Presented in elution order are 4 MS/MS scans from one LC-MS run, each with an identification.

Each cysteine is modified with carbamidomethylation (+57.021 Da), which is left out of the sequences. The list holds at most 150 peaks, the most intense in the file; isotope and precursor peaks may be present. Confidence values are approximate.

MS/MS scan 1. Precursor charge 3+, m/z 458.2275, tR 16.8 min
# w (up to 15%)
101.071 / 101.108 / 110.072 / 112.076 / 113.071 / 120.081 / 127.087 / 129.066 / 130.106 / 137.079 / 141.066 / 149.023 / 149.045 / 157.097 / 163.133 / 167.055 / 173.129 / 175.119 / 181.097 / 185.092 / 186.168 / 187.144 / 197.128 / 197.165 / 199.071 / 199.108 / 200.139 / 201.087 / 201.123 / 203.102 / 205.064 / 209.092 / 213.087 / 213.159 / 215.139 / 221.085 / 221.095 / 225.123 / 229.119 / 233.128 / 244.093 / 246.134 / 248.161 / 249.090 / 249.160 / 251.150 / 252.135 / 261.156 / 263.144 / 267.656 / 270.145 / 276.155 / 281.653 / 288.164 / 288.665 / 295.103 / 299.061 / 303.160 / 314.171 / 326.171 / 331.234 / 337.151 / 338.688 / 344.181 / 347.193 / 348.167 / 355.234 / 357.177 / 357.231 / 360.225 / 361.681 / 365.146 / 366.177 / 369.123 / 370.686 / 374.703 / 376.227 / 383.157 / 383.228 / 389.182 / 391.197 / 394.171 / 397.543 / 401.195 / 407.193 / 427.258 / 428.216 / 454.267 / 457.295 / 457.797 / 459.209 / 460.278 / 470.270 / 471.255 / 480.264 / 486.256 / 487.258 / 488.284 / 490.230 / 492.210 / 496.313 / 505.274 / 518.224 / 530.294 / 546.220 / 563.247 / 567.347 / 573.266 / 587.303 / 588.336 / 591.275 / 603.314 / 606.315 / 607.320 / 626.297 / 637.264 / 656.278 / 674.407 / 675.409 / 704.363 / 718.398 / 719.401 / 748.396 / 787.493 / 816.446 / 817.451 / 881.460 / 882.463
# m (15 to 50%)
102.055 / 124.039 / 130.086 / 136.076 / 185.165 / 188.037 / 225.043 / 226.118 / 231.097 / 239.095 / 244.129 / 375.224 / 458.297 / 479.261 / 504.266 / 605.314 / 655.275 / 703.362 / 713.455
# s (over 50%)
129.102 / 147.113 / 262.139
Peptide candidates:
* M(ox)TDKYITEIDK (confidence 0.99)
Modified residues: oxidation on M1 | Monoisotopic mass: 1371.6592 Da | Precursor mass error: +1.1 ppm | Matched intensity: 41% | Bonds covered: 8 of 10
Identified fragments: y1 (147.113); y2 (262.139); y3 (375.224); y4 (504.266); y5 (605.314); y5(2+) (303.160); y6 (718.398); y7 (881.460); b2 (249.090); b4 (492.210); b5 (655.275); y1-18 (129.102); y1-17 (130.086); y2-18 (244.129); y4-18 (486.256); y5-18 (587.303); b2-64 (185.092); b4-64 (428.216); b5-64 (591.275); b5-18 (637.264); b6-64 (704.363); a2 (221.095); internal-ITE-18 (326.171); internal-ITE (344.181); internal-DKY (407.193); internal-TEID (459.209); imm(K) (101.108); imm(E) (102.055); imm(Y) (136.076); y1-18 13C (130.106); imm(Y) 13C (137.079); y2 13C (263.144); y3 13C (376.227); y4-18 13C (487.258); y4 13C (505.274); y5 13C (606.315); y5 13C2 (607.320); b5 13C (656.278); y6 13C (719.401); y7 13C (882.463)

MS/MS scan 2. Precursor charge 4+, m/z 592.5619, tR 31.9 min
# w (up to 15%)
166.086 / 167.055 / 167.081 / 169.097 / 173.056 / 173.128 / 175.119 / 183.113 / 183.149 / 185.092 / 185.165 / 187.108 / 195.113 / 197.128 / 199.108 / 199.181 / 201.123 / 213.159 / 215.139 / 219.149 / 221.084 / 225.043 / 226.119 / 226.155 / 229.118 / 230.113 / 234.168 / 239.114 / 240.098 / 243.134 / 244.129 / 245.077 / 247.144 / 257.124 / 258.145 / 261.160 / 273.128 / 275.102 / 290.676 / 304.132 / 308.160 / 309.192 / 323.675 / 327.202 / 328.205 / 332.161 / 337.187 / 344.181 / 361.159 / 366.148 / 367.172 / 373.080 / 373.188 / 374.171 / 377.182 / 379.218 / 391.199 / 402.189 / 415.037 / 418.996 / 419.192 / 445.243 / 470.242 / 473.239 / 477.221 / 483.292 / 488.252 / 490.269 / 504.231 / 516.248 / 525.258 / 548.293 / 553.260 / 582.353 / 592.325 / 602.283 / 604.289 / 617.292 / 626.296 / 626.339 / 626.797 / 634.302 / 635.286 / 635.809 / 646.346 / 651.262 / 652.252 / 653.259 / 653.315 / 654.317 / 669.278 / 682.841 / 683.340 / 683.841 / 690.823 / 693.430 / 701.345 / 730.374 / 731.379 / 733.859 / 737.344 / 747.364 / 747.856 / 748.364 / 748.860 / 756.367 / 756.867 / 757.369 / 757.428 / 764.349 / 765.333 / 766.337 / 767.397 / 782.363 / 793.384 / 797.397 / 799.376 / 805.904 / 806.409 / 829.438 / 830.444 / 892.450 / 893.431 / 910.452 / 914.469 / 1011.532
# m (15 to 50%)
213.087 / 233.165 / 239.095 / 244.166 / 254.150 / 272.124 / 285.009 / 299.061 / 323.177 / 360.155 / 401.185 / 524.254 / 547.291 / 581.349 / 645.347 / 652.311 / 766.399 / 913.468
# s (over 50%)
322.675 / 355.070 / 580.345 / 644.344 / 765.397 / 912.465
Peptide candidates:
* QQQHM(ox)IKPDFIEVLPGVM(ox)PK (confidence 0.99)
Modified residues: oxidation on M5 and oxidation on M18 | Monoisotopic mass: 2366.2127 Da | Precursor mass error: +2.5 ppm | Matched intensity: 47% | Bonds covered: 11 of 19
Identified fragments: y2 (244.166); y3 (391.199); y4 (490.269); y5 (547.291); y6 (644.344); y6(2+) (322.675); y7 (757.428); y7(2+) (379.218); b2 (257.124); b5 (669.278); b6 (782.363); b7 (910.452); b12(2+) (756.367); b13(2+) (805.904); y2-18 (226.155); y3-64 (327.202); y3-18 (373.188); y3-17 (374.171); y4-17 (473.239); y5-64 (483.292); y6-64 (580.345); y6-64(2+) (290.676); y7-64 (693.430); b2-18 (239.114); b3-18 (367.172); b4-18 (504.231); b5-18 (651.262); b5-17 (652.252); b6-18 (764.349); b6-17 (765.333); b7-18 (892.450); b7-17 (893.431); b9-17(2+) (553.260); b10-18(2+) (626.296); b10-17(2+) (626.797); b11-18(2+) (682.841); b11-17(2+) (683.340); b12-18(2+) (747.364); b12-17(2+) (747.856); b13-17(2+) (797.397); internal-PGV (254.150); internal-GVM(ox) (304.132); internal-PDF (360.155); internal-PGVM(ox) (401.185); internal-KPDF (488.252); internal-PDFIE (602.283); y6(2+) 13C (323.177); y6(2+) 13C2 (323.675); y3-64 13C (328.205); internal-PDF 13C (361.159); internal-PGVM(ox) 13C (402.189); y5 13C (548.293); y6-64 13C (581.349); y6-64 13C2 (582.353); y6 13C (645.347); y6 13C2 (646.346); b5-17 13C (653.259); b11-17(2+) 13C (683.841); b12-17(2+) 13C (748.364); b12-17(2+) 13C2 (748.860); b12(2+) 13C (756.867); b12(2+) 13C2 (757.369); b6-17 13C (766.337); b13(2+) 13C (806.409)

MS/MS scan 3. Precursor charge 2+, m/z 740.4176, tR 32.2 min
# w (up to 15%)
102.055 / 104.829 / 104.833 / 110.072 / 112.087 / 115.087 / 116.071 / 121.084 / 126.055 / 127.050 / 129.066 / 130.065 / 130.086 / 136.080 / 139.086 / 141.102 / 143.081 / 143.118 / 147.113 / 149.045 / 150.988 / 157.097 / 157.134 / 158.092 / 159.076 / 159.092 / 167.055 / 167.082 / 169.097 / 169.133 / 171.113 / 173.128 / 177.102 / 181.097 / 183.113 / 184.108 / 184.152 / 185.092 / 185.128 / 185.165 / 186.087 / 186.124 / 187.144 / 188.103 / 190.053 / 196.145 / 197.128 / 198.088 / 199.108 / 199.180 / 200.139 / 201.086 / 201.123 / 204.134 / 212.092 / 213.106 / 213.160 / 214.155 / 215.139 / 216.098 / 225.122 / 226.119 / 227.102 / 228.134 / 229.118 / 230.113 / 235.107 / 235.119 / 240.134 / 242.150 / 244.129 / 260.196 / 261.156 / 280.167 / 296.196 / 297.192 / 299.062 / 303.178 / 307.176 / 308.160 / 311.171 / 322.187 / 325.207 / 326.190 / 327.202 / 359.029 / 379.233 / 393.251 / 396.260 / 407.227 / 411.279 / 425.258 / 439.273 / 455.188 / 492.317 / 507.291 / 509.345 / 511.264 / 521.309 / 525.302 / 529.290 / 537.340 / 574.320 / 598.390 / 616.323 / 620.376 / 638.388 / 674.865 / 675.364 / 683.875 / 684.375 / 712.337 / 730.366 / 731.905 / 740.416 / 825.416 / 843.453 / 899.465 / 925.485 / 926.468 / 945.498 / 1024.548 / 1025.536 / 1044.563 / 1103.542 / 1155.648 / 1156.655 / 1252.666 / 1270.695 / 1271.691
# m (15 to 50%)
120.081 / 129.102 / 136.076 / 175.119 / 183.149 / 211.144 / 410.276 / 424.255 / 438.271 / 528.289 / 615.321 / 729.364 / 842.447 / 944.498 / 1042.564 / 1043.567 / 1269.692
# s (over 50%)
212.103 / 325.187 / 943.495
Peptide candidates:
* LPNLVTLNSPQQR (confidence 0.99)
Modified residues: none | Monoisotopic mass: 1478.8205 Da | Precursor mass error: +0.1 ppm | Matched intensity: 72% | Bonds covered: 11 of 12
Identified fragments: y1 (175.119); y2 (303.178); y4 (528.289); y5 (615.321); y6 (729.364); y7 (842.447); y8 (943.495); y9 (1042.564); y10 (1155.648); y11 (1269.692); y12(2+) (683.875); b2 (211.144); b3 (325.187); b4 (438.271); b5 (537.340); b6 (638.388); y1-17 (158.092); y4-17 (511.264); y6-17 (712.337); y7-17 (825.416); y8-18 (925.485); y8-17 (926.468); y9-18 (1024.548); y9-17 (1025.536); y11-17 (1252.666); y12-18(2+) (674.865); b3-18 (307.176); b3-17 (308.160); b6-18 (620.376); a2 (183.149); a3 (297.192); a4 (410.276); a5 (509.345); prec-17(2+) (731.905); prec(2+) (740.416); internal-SP-28 (157.097); internal-SP-18 (167.082); internal-VT-28 (173.128); internal-VT-18 (183.113); internal-PN-28 (184.108); internal-SP (185.092); internal-LV-28 (185.165); internal-TL-28 (187.144); internal-TL-18 (197.128); internal-NL-28 (200.139); internal-VT (201.123); internal-PN (212.103); internal-LV (213.160); internal-TL (215.139); internal-PQ (226.119); internal-NL (228.134); internal-NLV (327.202); internal-PNLV (424.255); internal-PNLVT (525.302); imm(R-17) (112.087); a2 13C (184.152); internal-PN 13C (213.106); b3 13C (326.190); a4 13C (411.279); internal-PNLV 13C (425.258); b4 13C (439.273); y4 13C (529.290); y5 13C (616.323); y12-18(2+) 13C (675.364); y12(2+) 13C (684.375); y6 13C (730.366); y7 13C (843.453); y8 13C (944.498); y8 13C2 (945.498); y9 13C (1043.567); y9 13C2 (1044.563); y10 13C (1156.655); y11 13C (1270.695); y11 13C2 (1271.691)

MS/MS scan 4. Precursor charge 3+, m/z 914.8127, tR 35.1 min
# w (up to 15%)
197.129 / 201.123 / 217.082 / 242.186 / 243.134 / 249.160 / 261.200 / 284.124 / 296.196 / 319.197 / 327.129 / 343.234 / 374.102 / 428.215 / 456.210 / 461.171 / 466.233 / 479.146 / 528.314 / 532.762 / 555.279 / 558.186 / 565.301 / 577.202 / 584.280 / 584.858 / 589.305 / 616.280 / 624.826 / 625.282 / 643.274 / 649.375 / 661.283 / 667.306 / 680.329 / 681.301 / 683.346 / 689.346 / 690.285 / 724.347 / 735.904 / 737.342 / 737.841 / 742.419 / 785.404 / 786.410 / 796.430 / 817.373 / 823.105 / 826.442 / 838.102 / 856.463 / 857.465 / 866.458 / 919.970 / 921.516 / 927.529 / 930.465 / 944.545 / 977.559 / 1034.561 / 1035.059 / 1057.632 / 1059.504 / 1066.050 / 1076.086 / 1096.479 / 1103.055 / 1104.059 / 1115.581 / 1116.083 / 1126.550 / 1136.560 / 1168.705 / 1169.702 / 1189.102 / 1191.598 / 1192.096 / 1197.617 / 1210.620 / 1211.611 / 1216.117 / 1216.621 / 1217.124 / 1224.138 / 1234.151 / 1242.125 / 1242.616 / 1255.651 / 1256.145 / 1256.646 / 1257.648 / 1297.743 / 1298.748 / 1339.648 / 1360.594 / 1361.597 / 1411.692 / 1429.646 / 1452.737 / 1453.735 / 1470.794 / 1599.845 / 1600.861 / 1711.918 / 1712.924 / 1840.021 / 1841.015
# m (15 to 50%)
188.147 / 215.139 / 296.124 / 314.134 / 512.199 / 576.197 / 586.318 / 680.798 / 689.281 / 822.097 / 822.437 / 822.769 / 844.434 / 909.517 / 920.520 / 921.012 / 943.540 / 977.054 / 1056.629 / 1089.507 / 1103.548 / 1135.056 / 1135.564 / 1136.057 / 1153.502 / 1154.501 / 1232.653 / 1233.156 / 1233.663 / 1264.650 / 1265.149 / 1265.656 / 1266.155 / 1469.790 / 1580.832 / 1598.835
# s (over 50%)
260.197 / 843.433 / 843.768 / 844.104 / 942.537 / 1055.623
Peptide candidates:
* TLPSEM(ox)DIKLEGDEIIVTRPNDLK (confidence 0.99)
Modified residues: oxidation on M6 | Monoisotopic mass: 2741.4157 Da | Precursor mass error: +0.2 ppm | Matched intensity: 60% | Bonds covered: 15 of 23
Identified fragments: y2 (260.197); y5 (586.318); y6 (742.419); y8 (942.537); y9 (1055.623); y9(2+) (528.314); y10 (1168.705); y10(2+) (584.858); y11 (1297.743); y11(2+) (649.375); y13 (1469.790); y14 (1598.835); y15 (1711.918); y15(2+) (856.463); y16 (1840.021); y16(2+) (920.520); y17(2+) (977.054); y18(2+) (1034.561); y21(2+) (1216.117); y22(2+) (1264.650); y22(3+) (843.433); b2 (215.139); b22(2+) (1242.125); y2-18 (242.186); y7-17 (826.442); y14-18 (1580.832); y22-64(2+) (1232.653); y22-18(2+) (1255.651); y22-17(2+) (1256.145); b2-18 (197.129); internal-PSE-18 (296.124); internal-PSE (314.134); internal-PND (327.129); internal-PSEM(ox) (461.171); internal-SEM(ox)D (479.146); internal-PSEM(ox)D (576.197); internal-PSEM(ox)DI (689.281); y2 13C (261.200); internal-PSEM(ox)D 13C (577.202); internal-PSEM(ox)DI 13C (690.285); y22(3+) 13C (843.768); y22(3+) 13C2 (844.104); y22(3+) 13C3 (844.434); y8 13C (943.540); y8 13C2 (944.545); y17(2+) 13C (977.559); y18(2+) 13C (1035.059); y9 13C (1056.629); y9 13C2 (1057.632); y10 13C (1169.702); y21(2+) 13C (1216.621); y21(2+) 13C2 (1217.124); y22-64(2+) 13C (1233.156); y22-64(2+) 13C2 (1233.663); b22(2+) 13C (1242.616); y22-17(2+) 13C (1256.646); y22(2+) 13C (1265.149); y22(2+) 13C2 (1265.656); y22(2+) 13C3 (1266.155); y11 13C (1298.748); y13 13C (1470.794); y14 13C (1599.845); y14 13C2 (1600.861); y15 13C (1712.924); y16 13C (1841.015)

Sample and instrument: The sample under study is from Roseburia intestinalis L1-82. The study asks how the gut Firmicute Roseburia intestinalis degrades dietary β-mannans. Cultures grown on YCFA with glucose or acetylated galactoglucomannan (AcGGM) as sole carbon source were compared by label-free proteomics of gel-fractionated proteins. Mid-exponential cultures; bead-beating lysis, TCA precipitation, SDS-PAGE cut into five slices, in-gel tryptic digestion, C18 ZipTip desalting; nanoLC-MS/MS on Q Exactive; MaxQuant label-free quantification. Recorded for this sample: strain: L1-82; genome: PRJNA30005; medium: YCFA with 0.5% acetylated galactoglucomannan; time: mid-exponential phase. Cleavage enzyme: trypsin. The measurements used Q Exactive as the mass spectrometer and HCD for fragmentation.